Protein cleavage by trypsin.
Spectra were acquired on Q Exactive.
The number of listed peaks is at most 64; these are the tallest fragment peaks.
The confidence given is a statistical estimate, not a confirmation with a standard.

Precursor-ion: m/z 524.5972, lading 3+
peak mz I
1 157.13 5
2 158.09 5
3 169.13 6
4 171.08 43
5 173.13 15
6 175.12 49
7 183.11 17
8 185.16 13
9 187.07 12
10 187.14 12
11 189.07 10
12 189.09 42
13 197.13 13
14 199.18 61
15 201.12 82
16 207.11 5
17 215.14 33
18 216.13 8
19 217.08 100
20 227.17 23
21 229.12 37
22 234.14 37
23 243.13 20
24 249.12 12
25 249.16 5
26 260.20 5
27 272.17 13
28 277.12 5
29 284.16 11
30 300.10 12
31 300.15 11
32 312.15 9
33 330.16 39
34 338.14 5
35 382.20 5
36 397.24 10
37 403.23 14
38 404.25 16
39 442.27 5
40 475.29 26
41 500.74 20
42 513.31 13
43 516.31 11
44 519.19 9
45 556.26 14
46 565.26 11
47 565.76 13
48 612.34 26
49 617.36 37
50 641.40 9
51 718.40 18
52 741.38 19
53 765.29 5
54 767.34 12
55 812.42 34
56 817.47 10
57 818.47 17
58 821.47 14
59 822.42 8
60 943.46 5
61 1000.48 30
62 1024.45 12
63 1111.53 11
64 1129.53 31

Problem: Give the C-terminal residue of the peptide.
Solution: K, that is, lysine.

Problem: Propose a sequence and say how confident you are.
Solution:
1. TDLIEGMAEHAGISK (confidence 99%)

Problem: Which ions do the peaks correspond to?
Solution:
189.09  a2
216.13  y2-H2O
217.08  b2
234.14  y2
300.15  internal-IEG
312.15  b3-H2O
330.16  b3
338.14  internal-AEH
404.25  y4
475.29  y5
500.74  y10^2
556.26  y11-H2O^2
565.26  y11^2
565.76  y11^2 13C
612.34  y6
741.38  y7
812.42  y8
943.46  y9
1000.48  y10
1111.53  y11-H2O
1129.53  y11

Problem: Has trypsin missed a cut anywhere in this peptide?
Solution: None present.

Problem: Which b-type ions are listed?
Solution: b2 and b3.

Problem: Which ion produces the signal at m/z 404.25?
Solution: The signal at m/z 404.25 is annotated y4: the last 4 residues (GISK), charge 1+.